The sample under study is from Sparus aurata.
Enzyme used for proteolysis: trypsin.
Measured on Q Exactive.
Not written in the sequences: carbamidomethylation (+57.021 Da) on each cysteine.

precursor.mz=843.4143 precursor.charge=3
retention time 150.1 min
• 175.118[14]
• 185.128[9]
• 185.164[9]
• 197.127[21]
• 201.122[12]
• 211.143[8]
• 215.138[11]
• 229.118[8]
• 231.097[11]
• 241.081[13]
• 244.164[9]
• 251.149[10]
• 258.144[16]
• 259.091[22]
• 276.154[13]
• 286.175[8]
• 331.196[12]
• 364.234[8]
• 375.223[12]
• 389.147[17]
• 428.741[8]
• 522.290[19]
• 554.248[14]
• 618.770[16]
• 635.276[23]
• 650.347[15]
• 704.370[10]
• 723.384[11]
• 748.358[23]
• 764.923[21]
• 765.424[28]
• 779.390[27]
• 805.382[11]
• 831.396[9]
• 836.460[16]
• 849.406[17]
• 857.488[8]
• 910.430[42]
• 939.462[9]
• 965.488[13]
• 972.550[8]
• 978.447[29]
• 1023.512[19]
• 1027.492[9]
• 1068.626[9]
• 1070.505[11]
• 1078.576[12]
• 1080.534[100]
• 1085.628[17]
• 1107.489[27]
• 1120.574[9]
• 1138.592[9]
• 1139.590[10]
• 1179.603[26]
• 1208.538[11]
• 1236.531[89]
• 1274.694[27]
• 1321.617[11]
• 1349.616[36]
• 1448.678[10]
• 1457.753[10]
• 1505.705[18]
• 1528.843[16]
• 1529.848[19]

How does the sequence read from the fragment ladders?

The precursor appears at m/z 843.4143 with charge 3+; its neutral mass is 2527.221 Da.

y ladder (C-terminus first), start = water + proton (19.018):
y2 276.154: +257.136 = a gap (could be A + W, or E + K, or R + T, in either order)
y3 375.223: +99.069 = V
y4 522.290: +147.067 = F
y5 650.347: +128.057 = Q
y6 779.390: +129.043 = E
y7 910.430: +131.040 = M
y8 1023.512: +113.082 = L/I
y9 1080.534: +57.022 = G
y10 1179.603: +99.069 = V
Difference between MH+ and the last y ion: 1348.63 = an unread stretch

The b ions, taken from the N-terminus, build up from a proton (1.007):
b 635.276: +634.269 = an unread stretch
b 748.358: +113.082 = L/I
b 849.406: +101.048 = T
b 978.447: +129.041 = E
b 1107.489: +129.042 = E
b 1236.531: +129.042 = E
b 1349.616: +113.085 = L/I
b 1448.678: +99.062 = V
b 1505.705: +57.027 = G

Together the steps give [gap 634.269]LTEEELVGLMEQFV[gap 257.136], with each open stretch written as its mass. Each L may be isoleucine.

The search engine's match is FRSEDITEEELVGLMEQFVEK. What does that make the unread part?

FRSED accounts for the 634.269 gap (calc. 634.271).
EK accounts for the 257.136 gap (calc. 257.138).
Peptide mass: 2527.215 Da (calculated).

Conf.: 99%
Explained peaks:
- 197.127: int IT-H2O
- 201.122: int DI-CO
- 215.138: int IT
- 229.118: int DI
- 231.097: int TE
- 241.081: int EE-H2O
- 258.144: y(2)-H2O
- 259.091: int EE
- 276.154: y(2)
- 375.223: y(3)
- 389.147: int MEQ
- 522.290: y(4)
- 554.248: b(9)²⁺
- 618.770: b(10)²⁺
- 635.276: b(5)
- 650.347: y(5)
- 748.358: b(6)
- 779.390: y(6)
- 831.396: b(7)-H2O
- 849.406: b(7)
- 910.430: y(7)
- 978.447: b(8)
- 1023.512: y(8)
- 1080.534: y(9)
- 1107.489: b(9)
- 1179.603: y(10)
- 1208.538: a(10)
- 1236.531: b(10)
- 1321.617: a(11)
- 1349.616: b(11)
- 1448.678: b(12)
- 1505.705: b(13)